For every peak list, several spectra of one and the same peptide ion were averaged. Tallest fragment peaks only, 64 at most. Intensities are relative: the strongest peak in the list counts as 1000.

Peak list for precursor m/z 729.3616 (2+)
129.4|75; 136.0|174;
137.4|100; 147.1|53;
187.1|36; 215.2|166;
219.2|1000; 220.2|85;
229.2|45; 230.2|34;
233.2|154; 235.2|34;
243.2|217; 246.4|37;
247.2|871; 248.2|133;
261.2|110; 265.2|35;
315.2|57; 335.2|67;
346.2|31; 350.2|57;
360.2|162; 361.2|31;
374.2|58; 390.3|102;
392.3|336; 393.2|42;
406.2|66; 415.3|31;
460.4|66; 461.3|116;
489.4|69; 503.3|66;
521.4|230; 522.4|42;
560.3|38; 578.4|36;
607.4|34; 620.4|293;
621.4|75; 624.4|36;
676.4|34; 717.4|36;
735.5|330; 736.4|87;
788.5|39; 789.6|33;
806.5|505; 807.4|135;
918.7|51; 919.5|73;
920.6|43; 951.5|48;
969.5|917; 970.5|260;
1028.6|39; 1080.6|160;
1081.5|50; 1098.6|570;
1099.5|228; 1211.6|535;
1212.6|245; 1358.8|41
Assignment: VFLEYADVEGSTK
Conf.: very high, 99%
Elemental formula: C66H100N14O23
Theoretical neutral mass: 1456.7086 Da
Share of listed intensity explained: 82%
Residues the ladder does not order: none
Marked peaks: 136.0: imm Y; 147.1: y1; 219.2: a2; 229.2: b2-H2O; 247.2: b2; 248.2: y2; 335.2: y3; 360.2: b3; 361.2: b3 isotope; 374.2: y4-H2O; 392.3: y4; 393.2: y4 isotope; 461.3: a4; 489.4: b4; 503.3: y5-H2O; 521.4: y5; 522.4: y5 isotope; 620.4: y6; 621.4: y6 isotope; 624.4: a5; 717.4: y7-H2O; 735.5: y7; 736.4: y7 isotope; 788.5: y8-H2O; 806.5: y8; 807.4: y8 isotope; 919.5: b8-H2O; 920.6: b8-H2O isotope; 951.5: y9-H2O; 969.5: y9; 970.5: y9 isotope; 1080.6: y10-H2O; 1098.6: y10; 1099.5: y10 isotope; 1211.6: y11; 1212.6: y11 isotope; 1358.8: y12

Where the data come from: The sample is from Zea mays. Peptide fragmentation: HCD. Fragment m/z values are accurate only to about 0.5.